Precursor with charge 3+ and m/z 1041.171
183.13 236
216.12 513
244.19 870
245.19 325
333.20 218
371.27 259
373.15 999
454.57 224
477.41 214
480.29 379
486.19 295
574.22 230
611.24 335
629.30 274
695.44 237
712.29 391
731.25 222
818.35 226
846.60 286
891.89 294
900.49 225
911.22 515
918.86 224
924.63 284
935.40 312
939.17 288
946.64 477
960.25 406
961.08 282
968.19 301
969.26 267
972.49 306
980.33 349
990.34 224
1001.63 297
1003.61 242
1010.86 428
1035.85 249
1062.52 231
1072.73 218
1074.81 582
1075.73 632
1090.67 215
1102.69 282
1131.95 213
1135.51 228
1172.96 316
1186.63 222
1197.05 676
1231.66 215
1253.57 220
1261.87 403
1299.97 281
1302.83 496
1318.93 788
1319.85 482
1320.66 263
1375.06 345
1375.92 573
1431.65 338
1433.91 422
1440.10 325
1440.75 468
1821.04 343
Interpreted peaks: y3 (333.20), y4 (480.29), y5 (611.24), y6 (712.29), y8 (972.49), y12 (1433.91), y17^2+ (935.40), y18^2+ (1010.86), y19^2+ (1074.81), y21^2+ (1197.05), y23^2+ (1318.93), y24^2+ (1375.06), y25^2+ (1440.10), y25^3+ (960.25), y26^3+ (1003.61), b2 (244.19), b3 (373.15), b4 (486.19), b9 (1102.69), b10 (1253.57), b19^2+ (1075.73), y6-NH3 (695.44), y18-H2O^2+ (1001.63), a2 (216.12), b13-H2O^2+ or b13-NH3^2+ (731.25)
Best match: NEEIDEMIKEAPGPINFTVFLTMFGEK with a sodium ion in place of a proton (+21.982 Da); the site is not settled
Conf.: 0.90
Protein's organism: Homo sapiens | Precursor neutral mass: 3120.491 Da

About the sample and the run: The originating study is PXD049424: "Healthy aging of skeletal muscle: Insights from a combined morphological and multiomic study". The specimen is from Homo sapiens. enzyme=trypsin. Fragment spectra were generated by HCD and measured on Orbitrap Fusion Lumos. Fragment masses are of low resolution, good to about 0.5 m/z.